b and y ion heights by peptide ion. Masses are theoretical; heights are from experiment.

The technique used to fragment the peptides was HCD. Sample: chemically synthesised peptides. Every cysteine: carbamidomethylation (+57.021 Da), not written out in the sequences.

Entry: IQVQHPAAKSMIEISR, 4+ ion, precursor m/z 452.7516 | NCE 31
175.119 12 y1
242.150 26 b2
262.151 14 y2
309.184 2 y5++
341.218 3 b3
375.235 37 y3
401.557 8 y11+++
447.243 29 y12+++
482.268 3 y8++
504.278 79 y4
517.787 7 y9++
522.952 8 y14+++
553.305 14 y10++
565.638 2 y15+++
596.319 2 b11++
601.832 100 y11++
606.336 5 b5
617.362 60 y5
670.361 23 y12++
734.390 6 y13++
748.402 24 y6
783.925 5 y14++
835.434 63 y7
963.529 13 y8
1034.566 10 y9
1105.603 7 y10
1202.656 11 y11

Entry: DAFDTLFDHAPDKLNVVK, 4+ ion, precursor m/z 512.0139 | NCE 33
147.113 31 y1
173.128 6 y3++
187.071 59 b2
246.181 16 y2
334.140 4 b3
345.250 3 y3
374.221 3 y10+++
412.563 3 y11+++
449.167 2 b4
456.779 21 y8++
459.293 6 y4
461.586 9 y12+++
492.298 12 y9++
532.963 9 y14+++
560.827 31 y10++
571.305 14 y15+++
572.377 7 y5
618.341 26 y11++
620.328 6 y16+++
691.875 100 y12++
700.472 10 y6
748.417 53 y13++
798.941 51 y14++
810.367 2 b7
815.499 3 y7
856.454 28 y15++
912.551 53 y8
983.588 15 y9
1120.647 4 y10
1235.674 2 y11

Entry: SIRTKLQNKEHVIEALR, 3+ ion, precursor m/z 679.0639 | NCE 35
175.119 45 y1
201.123 4 b2
288.203 4 y2
350.229 4 b6++
357.224 15 b3
359.240 26 y3
414.259 3 b7++
419.251 34 y7++
458.272 5 b4
471.280 4 b8++
483.772 3 y8++
488.283 23 y4
535.327 19 b9++
547.819 8 y9++
586.367 16 b5
599.849 16 b10++
601.367 100 y5
604.841 5 y10++
668.378 30 b11++
668.870 15 y11++
699.451 10 b6
700.435 81 y6
717.912 18 b12++
725.412 4 y12++
774.454 4 b13++
827.510 16 b7
837.494 81 y7
838.976 4 b14++
839.984 4 y14++
918.034 3 y15++
941.553 15 b8
966.537 47 y8
1069.648 14 b9
1094.632 7 y9
1198.690 14 b10
1208.675 5 y10

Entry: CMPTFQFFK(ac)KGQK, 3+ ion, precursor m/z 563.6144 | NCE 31
147.113 9 y1
292.078 11 b2
332.193 10 y3
460.288 5 y4
462.769 3 y7++
600.332 18 y9++
630.393 7 y5
650.856 16 y10++
699.382 100 y11++
764.903 2 y12++
777.462 15 y6
924.530 17 y7
1052.589 9 y8
1199.657 8 y9
1300.705 5 y10

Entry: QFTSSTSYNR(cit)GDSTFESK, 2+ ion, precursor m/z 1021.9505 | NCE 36
147.113 16 y1
234.145 50 y2
276.134 34 b2
363.187 17 y3
377.182 20 b3
510.256 30 y4
611.304 19 y5
698.336 47 y6
813.362 13 y7
870.384 100 y8
1027.469 3 y9
1141.512 4 y10
1304.575 3 y11
1391.607 3 y12

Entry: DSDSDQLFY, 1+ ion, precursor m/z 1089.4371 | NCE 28
182.081 1 y1
203.066 14 b2
318.093 20 b3
329.150 9 y2
405.125 27 b4
442.234 2 y3
520.152 36 b5
570.292 4 y4
648.211 68 b6
761.295 100 b7
908.363 25 b8

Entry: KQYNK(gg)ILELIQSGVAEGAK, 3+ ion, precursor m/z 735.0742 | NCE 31
147.113 12 y1
218.150 4 y2
257.161 5 b2
275.171 17 y3
404.214 11 y4
420.224 8 b3
423.719 4 y9++
445.248 7 b6++
475.251 26 y5
480.261 4 y10++
501.790 9 b7++
534.267 7 b4
566.311 41 b8++
574.320 8 y6
622.854 47 b9++
631.341 47 y7
679.396 9 b10++
718.373 97 y8
776.405 14 b5
846.432 100 y9
889.489 25 b6
959.516 49 y10
1002.573 19 b7
1072.600 19 y11
1131.616 22 b8
1201.642 13 y12
1244.700 22 b9
1314.726 6 y13
1357.784 6 b10

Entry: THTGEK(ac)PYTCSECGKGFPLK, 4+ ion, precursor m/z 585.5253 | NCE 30
147.113 31 y1
239.114 37 b2
260.197 6 y2
340.162 21 b3
348.669 29 b6++
357.250 30 y3
397.183 12 b4
526.226 17 b5
548.590 40 y14+++
561.340 12 y5
561.784 16 y10++
641.800 45 y11++
692.323 100 y12++
696.331 67 b6
746.456 9 y7
773.855 36 y13++
793.384 5 b7
822.381 86 y14++
906.487 11 y8
1035.529 5 y9
1122.561 15 y10
1383.640 5 y12

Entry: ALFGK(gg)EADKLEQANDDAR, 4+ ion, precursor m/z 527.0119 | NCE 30
175.119 12 y1
185.128 64 b2
246.156 100 y2
295.630 3 y5++
331.149 2 y6++
332.197 6 b3
361.183 31 y3
389.218 1 b4
395.178 4 y7++
476.210 50 y4
482.253 2 b12+++
537.783 2 b9++
572.943 12 y14+++
580.289 8 y10++
590.253 82 y5
591.950 9 y15+++
594.325 6 b10++
637.802 13 y11++
640.973 46 y16+++
658.846 10 b11++
661.290 44 y6
673.321 28 y12++
722.875 8 b12++
737.842 37 y13++
758.394 5 b13++
760.399 3 b6
789.349 18 y7
858.911 8 y14++
887.422 15 y15++
918.391 17 y8
1031.475 6 y9
1074.558 2 b9